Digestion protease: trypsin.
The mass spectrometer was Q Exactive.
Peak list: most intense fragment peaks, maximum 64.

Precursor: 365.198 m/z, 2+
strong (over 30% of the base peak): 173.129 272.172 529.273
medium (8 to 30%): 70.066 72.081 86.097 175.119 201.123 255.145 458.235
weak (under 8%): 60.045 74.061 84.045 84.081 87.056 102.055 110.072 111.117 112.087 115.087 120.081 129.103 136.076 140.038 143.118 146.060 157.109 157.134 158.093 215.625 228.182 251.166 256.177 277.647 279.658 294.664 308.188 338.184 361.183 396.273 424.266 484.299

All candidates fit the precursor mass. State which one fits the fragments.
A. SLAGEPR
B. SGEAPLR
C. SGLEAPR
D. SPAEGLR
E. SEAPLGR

The answer is A. Matching b and y ions: 5 for A, 1 for B, 2 for C, 1 for D and 1 for E.

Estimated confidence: 98%
Fragment ions: 60.045: a1, 70.066: immonium P, 84.045: immonium E-H2O, 86.097: immonium L/I, 102.055: immonium E, 112.087: immonium R-NH3, 157.109: y1-H2O, 158.093: y1-NH3, 173.129: a2, 175.119: y1, 201.123: b2, 255.145: y2-NH3, 272.172: y2, 458.235: y4, 529.273: y5